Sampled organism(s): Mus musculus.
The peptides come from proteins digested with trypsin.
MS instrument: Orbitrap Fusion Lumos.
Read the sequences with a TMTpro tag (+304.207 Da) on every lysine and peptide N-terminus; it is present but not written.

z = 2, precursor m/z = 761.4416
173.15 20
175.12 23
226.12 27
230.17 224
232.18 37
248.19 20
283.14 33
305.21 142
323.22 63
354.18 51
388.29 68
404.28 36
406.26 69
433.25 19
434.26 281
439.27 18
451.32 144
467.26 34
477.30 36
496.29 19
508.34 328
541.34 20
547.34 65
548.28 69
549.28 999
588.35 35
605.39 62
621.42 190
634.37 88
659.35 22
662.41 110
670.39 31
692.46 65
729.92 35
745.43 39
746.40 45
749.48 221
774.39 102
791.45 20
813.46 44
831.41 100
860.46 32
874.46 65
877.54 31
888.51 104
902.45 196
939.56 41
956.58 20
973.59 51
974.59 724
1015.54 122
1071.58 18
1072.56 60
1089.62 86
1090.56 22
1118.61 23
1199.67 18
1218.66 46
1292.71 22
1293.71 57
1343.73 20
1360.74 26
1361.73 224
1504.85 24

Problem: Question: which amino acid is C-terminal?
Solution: That is lysine (K).

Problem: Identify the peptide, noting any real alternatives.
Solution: ELSPEGPGK, 0.99

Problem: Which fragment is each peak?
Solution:
y1: 451.32
y2: 508.34
y3: 605.39
y4: 662.41
y5: 791.45
y6: 888.51
b1: 434.26
b2: 547.34
b3: 634.37
b5: 860.46
a1: 406.26
tag ion: 305.21